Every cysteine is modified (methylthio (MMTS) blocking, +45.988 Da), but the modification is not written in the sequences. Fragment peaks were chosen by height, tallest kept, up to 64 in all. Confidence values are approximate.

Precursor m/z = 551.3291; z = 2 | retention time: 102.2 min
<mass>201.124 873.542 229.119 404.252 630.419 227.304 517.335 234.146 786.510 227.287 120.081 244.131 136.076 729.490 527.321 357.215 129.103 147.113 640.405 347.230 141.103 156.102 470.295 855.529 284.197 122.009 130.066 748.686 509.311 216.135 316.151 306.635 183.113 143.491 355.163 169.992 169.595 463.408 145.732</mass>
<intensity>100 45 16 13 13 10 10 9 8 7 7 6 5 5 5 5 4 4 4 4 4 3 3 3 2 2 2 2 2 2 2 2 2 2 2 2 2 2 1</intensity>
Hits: {"DISGVLLGLSK": "99%"}
Mods: none
Molecular formula: C49H88N12O16
Calculated monoisotopic mass: 1100.6441 Da
Explained intensity: 78%
Bond coverage: 9 of 10
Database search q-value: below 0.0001
Measured neutral mass: 1100.644 Da
Stretches of unproven order: D1-I2
Fragment annotation: 129.103 is y1-H2O | 147.113 is y1 | 201.124 is a2 | 216.135 is y2-H2O | 229.119 is b2 | 234.146 is y2 | 244.131 is internal SGV | 284.197 is internal LLG | 316.151 is b3 | 347.230 is y3 | 355.163 is b4-H2O | 357.215 is internal ISGV | 404.252 is y4 | 517.335 is y5 | 630.419 is y6 | 729.490 is y7 | 786.510 is y8 | 855.529 is y9-H2O | 873.542 is y9

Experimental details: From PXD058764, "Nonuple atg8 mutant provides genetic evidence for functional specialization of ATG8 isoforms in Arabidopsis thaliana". The origin of the sample is Arabidopsis thaliana. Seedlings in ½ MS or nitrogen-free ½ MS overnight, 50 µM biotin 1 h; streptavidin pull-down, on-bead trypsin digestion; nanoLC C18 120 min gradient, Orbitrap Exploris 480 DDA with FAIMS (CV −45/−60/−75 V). Conditions of this sample: strain: Col-0; material: seedlings, 7-day-old; extract: streptavidin pull-down of biotinylated proteins, on-bead trypsin digest. The protein sample was treated with trypsin for digestion. Instrument and fragmentation method: Orbitrap Exploris 480, HCD.